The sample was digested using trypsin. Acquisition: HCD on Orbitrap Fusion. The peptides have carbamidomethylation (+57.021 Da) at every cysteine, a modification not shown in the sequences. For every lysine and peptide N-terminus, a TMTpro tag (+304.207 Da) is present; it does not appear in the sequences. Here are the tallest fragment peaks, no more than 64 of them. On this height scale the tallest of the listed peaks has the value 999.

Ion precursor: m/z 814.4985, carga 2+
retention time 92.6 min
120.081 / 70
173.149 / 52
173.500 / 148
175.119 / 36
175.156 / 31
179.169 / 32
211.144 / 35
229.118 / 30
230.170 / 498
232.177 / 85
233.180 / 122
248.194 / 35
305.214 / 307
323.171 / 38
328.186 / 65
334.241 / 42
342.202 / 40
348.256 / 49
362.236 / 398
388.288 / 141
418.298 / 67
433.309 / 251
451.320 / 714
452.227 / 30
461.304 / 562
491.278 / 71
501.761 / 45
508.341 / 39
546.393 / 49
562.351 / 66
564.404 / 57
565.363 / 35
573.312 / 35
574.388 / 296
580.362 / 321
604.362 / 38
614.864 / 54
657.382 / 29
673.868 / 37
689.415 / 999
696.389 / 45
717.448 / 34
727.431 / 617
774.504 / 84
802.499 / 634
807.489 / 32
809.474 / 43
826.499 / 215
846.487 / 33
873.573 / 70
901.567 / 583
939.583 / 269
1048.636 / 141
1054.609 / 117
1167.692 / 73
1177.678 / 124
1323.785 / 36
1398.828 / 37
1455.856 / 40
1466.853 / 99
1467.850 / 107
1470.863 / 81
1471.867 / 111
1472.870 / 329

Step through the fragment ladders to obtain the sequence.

Charge 2+ and m/z 814.4985 put the neutral mass of the precursor at 1626.982 Da.

y series | from C-terminus | start H2O + H+ (19.018):
y1 451.320: +432.302 = K(+304.21)
y2 580.362: +129.042 = E
y3 727.431: +147.069 = F
y4 826.499: +99.068 = V
y5 939.583: +113.084 = L/I
y6 1054.609: +115.026 = D
y7 1167.692: +113.083 = L/I
Step from the last y ion to MH+: 460.30 = a mass that would fit R, or G + V, after taking off the terminal +304.21

b series from the N-terminal end, starting value H+ (1.007):
b1 362.236: +361.229 = G with the terminal +304.21
b2 461.304: +99.068 = V
b3 574.388: +113.084 = L/I
b4 689.415: +115.027 = D
b5 802.499: +113.084 = L/I
b6 901.567: +99.068 = V
b7 1048.636: +147.069 = F
b8 1177.678: +129.042 = E
Spacing between the final b ion and MH+ minus water: 432.30 = K(+304.21)

The matching sequence is GVIDLVFEK, which has a calculated mass of 1626.984 Da. Telling L from I takes more than these masses.

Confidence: secure
Labelled peaks: [(120.081, "immonium F"), (229.118, "internal ID"), (305.214, "whole tag"), (328.186, "internal VID"), (334.241, "a1"), (342.202, "internal IDL"), (362.236, "b1"), (433.309, "a2"), (451.320, "y1"), (461.304, "b2"), (546.393, "a3"), (562.351, "y2-H2O"), (574.388, "b3"), (580.362, "y2"), (689.415, "b4"), (727.431, "y3"), (774.504, "a5"), (802.499, "b5"), (809.474, "y4-NH3"), (826.499, "y4"), (873.573, "a6"), (901.567, "b6"), (939.583, "y5"), (1048.636, "b7"), (1054.609, "y6"), (1167.692, "y7"), (1177.678, "b8")]